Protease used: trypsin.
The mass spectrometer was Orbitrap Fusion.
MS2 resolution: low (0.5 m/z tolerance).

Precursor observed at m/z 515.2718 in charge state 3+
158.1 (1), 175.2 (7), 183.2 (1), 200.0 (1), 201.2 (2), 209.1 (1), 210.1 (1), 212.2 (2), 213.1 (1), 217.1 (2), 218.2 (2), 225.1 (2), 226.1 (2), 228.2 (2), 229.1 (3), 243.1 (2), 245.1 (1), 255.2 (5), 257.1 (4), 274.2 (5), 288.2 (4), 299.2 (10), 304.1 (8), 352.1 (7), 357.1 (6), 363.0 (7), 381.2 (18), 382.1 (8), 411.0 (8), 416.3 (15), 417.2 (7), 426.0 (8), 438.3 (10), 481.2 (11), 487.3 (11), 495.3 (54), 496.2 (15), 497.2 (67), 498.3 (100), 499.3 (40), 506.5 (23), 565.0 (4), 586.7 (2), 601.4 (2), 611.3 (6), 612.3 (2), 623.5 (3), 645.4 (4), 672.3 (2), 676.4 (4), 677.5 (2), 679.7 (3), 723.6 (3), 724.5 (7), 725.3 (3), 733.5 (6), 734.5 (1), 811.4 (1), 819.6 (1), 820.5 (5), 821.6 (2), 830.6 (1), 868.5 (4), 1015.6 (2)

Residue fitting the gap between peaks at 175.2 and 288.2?
That is a gap of 113.0, so it matches leucine or isoleucine (L/I) (residue mass 113.1).

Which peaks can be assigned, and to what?
- y1, 175.2
- y2, 288.2
- y3, 416.3
- y5, 676.4
- y6, 733.5
- y7, 820.5
- y7²⁺, 411.0
- b5, 611.3
- b6, 724.5
- b6²⁺, 363.0
- b7, 811.4
- b8, 868.5
- b10²⁺, 565.0
- b8-H2O²⁺, 426.0
- b5+i, 612.3
- y5+i, 677.5
- b6+i, 725.3
- y6+i, 734.5
- y7+i, 821.6

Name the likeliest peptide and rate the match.
HNDPFLSGFIQLR - 99%